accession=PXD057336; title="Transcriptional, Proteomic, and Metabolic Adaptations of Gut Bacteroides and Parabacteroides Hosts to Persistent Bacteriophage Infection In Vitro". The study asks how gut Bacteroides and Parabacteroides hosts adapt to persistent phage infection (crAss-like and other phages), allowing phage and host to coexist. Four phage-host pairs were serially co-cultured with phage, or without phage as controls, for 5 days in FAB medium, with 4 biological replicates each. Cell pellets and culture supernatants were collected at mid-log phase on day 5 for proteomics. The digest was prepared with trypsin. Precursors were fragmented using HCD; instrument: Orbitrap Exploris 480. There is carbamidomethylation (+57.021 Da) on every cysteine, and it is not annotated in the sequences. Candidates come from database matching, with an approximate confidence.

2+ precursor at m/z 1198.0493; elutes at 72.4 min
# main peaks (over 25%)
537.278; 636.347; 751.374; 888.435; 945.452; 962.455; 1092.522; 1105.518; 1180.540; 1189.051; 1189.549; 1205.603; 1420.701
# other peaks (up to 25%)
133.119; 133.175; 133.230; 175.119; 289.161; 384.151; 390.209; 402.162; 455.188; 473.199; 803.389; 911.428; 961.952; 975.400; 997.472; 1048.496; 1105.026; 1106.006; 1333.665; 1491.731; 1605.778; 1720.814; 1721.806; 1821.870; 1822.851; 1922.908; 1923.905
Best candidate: ADNTATTDNASQIFGHDVFTNR
Confidence: 0.99
Other contenders: none in contention
Mods: none
Molecular formula: C100H151N31O38
Intensity explained: 74%
Bond coverage: 19 of 21
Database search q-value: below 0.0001
Precursor neutral mass: 2394.084 Da
Order not shown by the fragments: A1-D2, N3-T4
Labelled peaks: {"y1+": 175.119, "y2+": 289.161, "y3+": 390.209, "y4+": 537.278, "y5+": 636.347, "y6+": 751.374, "y7+": 888.435, "y8+": 945.452, "y9+": 1092.522, "y10+": 1205.603, "y11+": 1333.665, "y12+": 1420.701, "y13+": 1491.731, "y14+": 1605.778, "y14++": 803.389, "y15+": 1720.814, "y16++": 911.428, "y17+": 1922.908, "y17++": 961.952, "y18++": 997.472, "y20++": 1105.026, "b4+": 402.162, "b5+": 473.199, "b10+": 975.400, "b4-H2O+": 384.151, "b5-H2O+": 455.188, "precursor-H2O++": 1189.051, "y17++ isotope": 962.455, "y15+ isotope": 1721.806, "y17+ isotope": 1923.905}